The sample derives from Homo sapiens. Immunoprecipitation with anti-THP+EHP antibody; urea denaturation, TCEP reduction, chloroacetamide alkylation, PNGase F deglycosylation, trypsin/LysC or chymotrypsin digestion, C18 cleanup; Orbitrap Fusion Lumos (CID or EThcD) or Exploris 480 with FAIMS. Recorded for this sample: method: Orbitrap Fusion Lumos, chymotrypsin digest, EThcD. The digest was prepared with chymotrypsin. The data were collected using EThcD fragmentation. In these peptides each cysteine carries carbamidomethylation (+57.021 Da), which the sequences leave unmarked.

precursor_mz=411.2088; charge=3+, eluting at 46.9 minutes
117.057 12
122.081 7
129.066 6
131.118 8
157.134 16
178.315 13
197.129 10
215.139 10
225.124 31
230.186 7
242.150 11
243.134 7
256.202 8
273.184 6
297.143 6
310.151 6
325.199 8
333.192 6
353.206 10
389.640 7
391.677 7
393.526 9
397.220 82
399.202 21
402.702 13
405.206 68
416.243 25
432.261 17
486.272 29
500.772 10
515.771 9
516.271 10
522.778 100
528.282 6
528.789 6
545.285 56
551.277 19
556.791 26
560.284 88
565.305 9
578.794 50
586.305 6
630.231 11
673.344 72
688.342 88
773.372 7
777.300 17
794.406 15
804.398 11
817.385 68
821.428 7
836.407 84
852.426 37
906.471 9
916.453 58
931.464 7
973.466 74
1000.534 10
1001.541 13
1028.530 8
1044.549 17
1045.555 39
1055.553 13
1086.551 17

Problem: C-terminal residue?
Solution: Tryptophan [W].

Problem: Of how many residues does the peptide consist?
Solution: Number of residues: 9.

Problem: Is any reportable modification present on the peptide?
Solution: No.

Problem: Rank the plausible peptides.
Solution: ELHYQEVKW
ID confidence: 99%

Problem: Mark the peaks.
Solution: 215.14: a(2), 225.12: b(2)-H2O, 243.13: b(2), 333.19: y(2), 391.68: b(6)-H2O++, 397.22: c(3), 405.21: precursor-H2O+++, 416.24: z(3), 432.26: y(3), 522.78: c(8)++, 545.29: z(4), 560.28: c(4), 673.34: z(5), 688.34: c(5), 817.39: c(6), 836.41: z(6), 852.43: y(6), 916.45: c(7), 973.47: z(7), 1044.55: c(8), 1086.55: z(8)

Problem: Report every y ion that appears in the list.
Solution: y2, y3 and y6.